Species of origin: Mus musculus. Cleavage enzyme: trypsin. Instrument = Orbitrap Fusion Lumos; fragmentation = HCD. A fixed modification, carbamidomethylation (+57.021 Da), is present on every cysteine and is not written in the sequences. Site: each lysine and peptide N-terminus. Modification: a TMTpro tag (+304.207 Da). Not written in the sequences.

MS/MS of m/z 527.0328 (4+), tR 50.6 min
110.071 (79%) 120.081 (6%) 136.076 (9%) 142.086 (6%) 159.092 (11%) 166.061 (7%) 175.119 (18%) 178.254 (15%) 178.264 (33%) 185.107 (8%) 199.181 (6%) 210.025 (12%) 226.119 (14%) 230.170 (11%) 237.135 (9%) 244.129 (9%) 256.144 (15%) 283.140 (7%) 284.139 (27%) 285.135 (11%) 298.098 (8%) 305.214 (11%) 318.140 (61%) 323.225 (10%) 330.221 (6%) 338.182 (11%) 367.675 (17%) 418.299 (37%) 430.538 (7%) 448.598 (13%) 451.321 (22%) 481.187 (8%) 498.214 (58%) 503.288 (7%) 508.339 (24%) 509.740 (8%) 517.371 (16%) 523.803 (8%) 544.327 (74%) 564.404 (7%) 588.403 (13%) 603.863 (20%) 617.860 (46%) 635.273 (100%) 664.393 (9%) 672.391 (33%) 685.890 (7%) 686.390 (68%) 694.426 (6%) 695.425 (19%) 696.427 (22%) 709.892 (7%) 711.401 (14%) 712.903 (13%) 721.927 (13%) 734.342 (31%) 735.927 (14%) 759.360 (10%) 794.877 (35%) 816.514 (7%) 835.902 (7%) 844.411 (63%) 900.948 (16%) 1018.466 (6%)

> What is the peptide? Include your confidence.
IVALDRDFHVHCYR, probability 99%

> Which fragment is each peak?
  635.273 y4
  110.071 imm. H
  544.327 b7++
  686.390 b9++
  844.411 y13++
  318.140 y4++
  498.214 y3
  617.860 b8++
  418.299 b1
  794.877 y12++
  734.342 y5
  175.119 y1
  367.675 y5++
  517.371 b2
  735.927 b10++
  588.403 b3
  285.135 int. FH
  338.182 y2
  305.214 intact tag
  759.360 y11++
  136.076 imm. Y
  237.135 int. HV
  481.187 y3-NH3
  509.740 y7++
  298.098 int. HC
  816.514 b5
  430.538 y9+++
  835.902 y13-NH3++
  120.081 imm. F
  1018.466 y7

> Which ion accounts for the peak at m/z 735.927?
The ion b10++ accounts for m/z 735.927: the first 10 residues (IVALDRDFHV), charge 2+.